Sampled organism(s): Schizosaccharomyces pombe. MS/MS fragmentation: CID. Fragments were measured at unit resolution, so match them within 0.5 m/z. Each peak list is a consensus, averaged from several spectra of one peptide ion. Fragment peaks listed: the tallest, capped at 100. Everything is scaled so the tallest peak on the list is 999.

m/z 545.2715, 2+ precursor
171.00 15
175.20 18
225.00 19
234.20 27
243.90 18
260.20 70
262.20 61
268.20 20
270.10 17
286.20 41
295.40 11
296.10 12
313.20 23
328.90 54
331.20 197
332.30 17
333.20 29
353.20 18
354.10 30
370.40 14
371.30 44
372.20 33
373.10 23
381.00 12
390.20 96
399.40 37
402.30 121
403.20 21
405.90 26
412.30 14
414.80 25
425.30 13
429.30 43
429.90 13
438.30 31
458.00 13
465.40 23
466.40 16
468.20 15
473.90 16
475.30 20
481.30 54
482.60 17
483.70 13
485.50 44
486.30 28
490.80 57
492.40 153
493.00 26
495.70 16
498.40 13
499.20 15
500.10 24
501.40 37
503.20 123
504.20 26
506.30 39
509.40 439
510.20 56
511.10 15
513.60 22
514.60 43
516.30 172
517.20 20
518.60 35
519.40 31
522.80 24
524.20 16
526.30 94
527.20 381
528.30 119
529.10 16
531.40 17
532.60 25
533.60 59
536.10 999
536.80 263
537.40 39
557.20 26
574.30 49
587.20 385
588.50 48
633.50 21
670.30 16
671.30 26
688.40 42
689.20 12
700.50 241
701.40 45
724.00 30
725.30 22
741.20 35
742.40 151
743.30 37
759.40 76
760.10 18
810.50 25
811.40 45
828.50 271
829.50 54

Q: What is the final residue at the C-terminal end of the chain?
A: K = lysine.

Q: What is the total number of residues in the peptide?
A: 10 amino acid residues.

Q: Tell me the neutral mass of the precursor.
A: The calculation (m/z − 1.00728) × 2 returns 1088.528 Da.

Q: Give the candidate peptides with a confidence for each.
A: C[Carbamidomethyl]TQLANAPSK
Est. probability: 0.99

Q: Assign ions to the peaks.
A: 331.20 y3 | 402.30 y4 | 516.30 y5 | 587.20 y6 | 700.50 y7 | 828.50 y8 | 262.20 b2 | 390.20 b3 | 503.20 b4 | 574.30 b5 | 688.40 b6 | 759.40 b7 | 313.20 y3-H2O | 810.50 y8-H2O | 671.30 b6-NH3 | 742.40 b7-NH3 | 475.30 a4 | 536.10 parent-H2O(2+) | 403.20 y4 M+1 | 504.20 b4 M+1 | 517.20 y5 M+1 | 701.40 y7 M+1 | 743.30 b7-NH3 M+1 | 829.50 y8 M+1

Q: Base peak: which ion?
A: The signal at m/z 536.10 is annotated parent-H2O(2+): the whole peptide after loss of water.

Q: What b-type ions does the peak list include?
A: b2, b3, b4, b5, b6 and b7.

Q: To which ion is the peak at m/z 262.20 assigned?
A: For m/z 262.20, the assignment is b2: the first 2 residues (CT), charge 1+.